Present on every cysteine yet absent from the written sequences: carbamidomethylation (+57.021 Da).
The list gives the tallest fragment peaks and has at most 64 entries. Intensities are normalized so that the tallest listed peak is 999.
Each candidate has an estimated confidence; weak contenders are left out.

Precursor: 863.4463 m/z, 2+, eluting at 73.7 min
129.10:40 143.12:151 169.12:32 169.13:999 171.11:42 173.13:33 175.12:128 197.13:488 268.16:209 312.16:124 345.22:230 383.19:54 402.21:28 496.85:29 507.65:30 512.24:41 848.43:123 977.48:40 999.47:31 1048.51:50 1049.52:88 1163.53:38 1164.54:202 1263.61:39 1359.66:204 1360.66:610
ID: AVPVPVDAEGMTVDGLR
Confidence: very high
Chemical formula: C74H124N20O25S
Calculated mass: 1724.8767 Da
Precursor error: +0.8 ppm
Share of listed intensity explained: 34%
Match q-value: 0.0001
Interpreted peaks: 175.12 [y1]; 345.22 [y3]; 848.43 [y8]; 977.48 [y9]; 1048.51 [y10]; 1163.53 [y11]; 1359.66 [y13]; 171.11 [b2]; 268.16 [b3]; 143.12 [a2]; 312.16 [internal-PVD]; 383.19 [internal-PVDA]

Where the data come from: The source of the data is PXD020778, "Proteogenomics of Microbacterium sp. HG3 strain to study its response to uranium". Taxonomy: Microbacterium sp. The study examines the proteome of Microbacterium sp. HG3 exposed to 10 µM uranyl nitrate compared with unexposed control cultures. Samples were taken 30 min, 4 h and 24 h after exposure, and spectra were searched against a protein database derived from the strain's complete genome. The sample: strain: HG3. Cleavage enzyme: trypsin. Acquisition was done on Q Exactive HF.